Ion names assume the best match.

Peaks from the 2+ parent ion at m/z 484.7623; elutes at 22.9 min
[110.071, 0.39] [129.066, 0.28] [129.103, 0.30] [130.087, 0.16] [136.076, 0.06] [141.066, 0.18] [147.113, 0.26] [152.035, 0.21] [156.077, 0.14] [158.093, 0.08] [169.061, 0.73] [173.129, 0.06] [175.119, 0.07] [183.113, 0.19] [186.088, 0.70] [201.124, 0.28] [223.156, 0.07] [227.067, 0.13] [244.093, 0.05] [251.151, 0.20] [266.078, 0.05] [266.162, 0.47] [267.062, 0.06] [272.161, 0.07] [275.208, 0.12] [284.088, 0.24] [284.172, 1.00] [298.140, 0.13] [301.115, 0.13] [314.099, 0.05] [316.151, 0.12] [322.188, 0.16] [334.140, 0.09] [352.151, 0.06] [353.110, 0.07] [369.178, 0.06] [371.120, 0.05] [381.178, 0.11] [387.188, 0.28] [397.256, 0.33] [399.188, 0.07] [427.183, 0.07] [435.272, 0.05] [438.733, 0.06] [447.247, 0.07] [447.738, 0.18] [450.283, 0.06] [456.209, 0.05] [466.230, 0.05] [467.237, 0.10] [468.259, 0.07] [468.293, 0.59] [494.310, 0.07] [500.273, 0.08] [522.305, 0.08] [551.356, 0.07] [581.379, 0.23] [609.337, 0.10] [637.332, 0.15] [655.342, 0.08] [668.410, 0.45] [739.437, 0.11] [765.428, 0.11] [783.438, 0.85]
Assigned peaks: y1 +K (147.11); y2 +H (284.17); y3 +L (397.26); y4 +A (468.29); y5 +L (581.38); y6 +S (668.41); y7 +N(deam) (783.44); b2 +GQ (186.09); b3 +N(deam) (301.12); y1-H2O (129.10); y1-NH3 (130.09); y2-H2O (266.16); y4-H2O (450.28); y7-H2O (765.43); y8-H2O 2+ (447.25); y8-NH3 2+ (447.74); b2-NH3 (169.06); b3-NH3 (284.09); b4-NH3 (371.12); a2 (158.09); int(SL-CO) (173.13); int(SL-H2O) (183.11); int(SL) (201.12); int(LH-CO) (223.16); int(QN(deam)) (244.09); int(LH) (251.15); int(SLA) (272.16); int(N(deam)SL-H2O) (298.14); int(N(deam)SL) (316.15); int(ALH) (322.19); int(N(deam)SLA) (387.19); int(LALH) (435.27); imm H (110.07)
Call: GQN(deam)SLALHK 0.99
Mass error: +1.4 ppm; Share of listed intensity explained: 75%; Bonds covered: 7 of 8; From protein: Ras-related protein Ral-A (RALA, P11233); Protein positions: 8-16

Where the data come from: The sample derives from Homo sapiens. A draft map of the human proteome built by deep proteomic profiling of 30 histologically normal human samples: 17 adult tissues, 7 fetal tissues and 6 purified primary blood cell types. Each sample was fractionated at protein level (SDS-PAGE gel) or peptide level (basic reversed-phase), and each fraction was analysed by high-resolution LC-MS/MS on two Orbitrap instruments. The sample: clinical group: histologically normal; time: adult; material: retina; extract: SDS-PAGE gel protein fractionation; method: gel fractionation, LTQ Orbitrap Elite; fraction: 19. Proteolytic enzyme: trypsin. Fragmentation mode: HCD.